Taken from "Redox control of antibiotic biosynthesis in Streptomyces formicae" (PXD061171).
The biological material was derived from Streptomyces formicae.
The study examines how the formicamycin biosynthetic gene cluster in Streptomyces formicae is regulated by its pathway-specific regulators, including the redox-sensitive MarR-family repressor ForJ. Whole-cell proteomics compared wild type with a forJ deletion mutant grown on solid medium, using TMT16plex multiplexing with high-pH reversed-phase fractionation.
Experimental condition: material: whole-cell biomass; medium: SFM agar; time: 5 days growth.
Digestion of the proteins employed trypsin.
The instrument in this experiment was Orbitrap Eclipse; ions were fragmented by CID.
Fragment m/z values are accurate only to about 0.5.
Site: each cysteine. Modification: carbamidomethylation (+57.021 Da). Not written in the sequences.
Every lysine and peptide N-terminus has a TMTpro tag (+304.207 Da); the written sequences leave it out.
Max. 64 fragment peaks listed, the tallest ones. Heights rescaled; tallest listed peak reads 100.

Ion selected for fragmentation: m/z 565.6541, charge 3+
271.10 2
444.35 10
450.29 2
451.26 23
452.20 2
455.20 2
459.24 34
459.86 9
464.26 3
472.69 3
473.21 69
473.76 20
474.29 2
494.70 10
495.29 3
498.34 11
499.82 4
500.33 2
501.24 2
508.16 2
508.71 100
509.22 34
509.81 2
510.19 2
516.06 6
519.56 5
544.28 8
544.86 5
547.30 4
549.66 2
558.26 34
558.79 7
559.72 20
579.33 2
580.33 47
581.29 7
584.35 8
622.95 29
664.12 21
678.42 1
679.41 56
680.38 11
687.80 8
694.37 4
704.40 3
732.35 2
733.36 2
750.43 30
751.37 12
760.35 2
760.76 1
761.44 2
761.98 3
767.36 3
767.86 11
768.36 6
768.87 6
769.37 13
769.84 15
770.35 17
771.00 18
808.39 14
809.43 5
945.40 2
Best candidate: NQFGGHAVEK (99%)
Modified residues: only the fixed ones
Error: +0.5 ppm
Intensity explained: 58%
Cleavages seen: 7 of 9
Protein match: 6-phosphogluconate dehydrogenase, decarboxylating (KY5_4064, A0A291QBT1)
Location: 281-290
Precursor neutral mass: 1693.940 Da
Order not fixed by the main ion series: N1-Q2
Fragment matches:
271.10 2 ?
444.35 10 y5²⁺
450.29 2 ?
451.26 23 y1
452.20 2 y1+i
455.20 2 ?
459.24 34 ?
459.86 9 ?
464.26 3 ?
472.69 3 ?
473.21 69 b6²⁺ or y6²⁺
473.76 20 ?
474.29 2 ?
494.70 10 ?
495.29 3 ?
498.34 11 ?
499.82 4 ?
500.33 2 ?
501.24 2 y7²⁺
508.16 2 ?
508.71 100 b7²⁺
509.22 34 ?
509.81 2 ?
510.19 2 ?
516.06 6 ?
519.56 5 ?
544.28 8 ?
544.86 5 ?
547.30 4 b2
549.66 2 ?
558.26 34 b8²⁺
558.79 7 ?
559.72 20 p-H2O³⁺
579.33 2 ?
580.33 47 y2
581.29 7 y2+i
584.35 8 ?
622.95 29 b9²⁺
664.12 21 ?
678.42 1 ?
679.41 56 y3
680.38 11 y3+i
687.80 8 ?
694.37 4 b3
704.40 3 ?
732.35 2 ?
733.36 2 ?
750.43 30 y4
751.37 12 ?
760.35 2 ?
760.76 1 ?
761.44 2 ?
761.98 3 ?
767.36 3 ?
767.86 11 ?
768.36 6 ?
768.87 6 ?
769.37 13 ?
769.84 15 ?
770.35 17 ?
771.00 18 ?
808.39 14 b5
809.43 5 b5+i
945.40 2 ?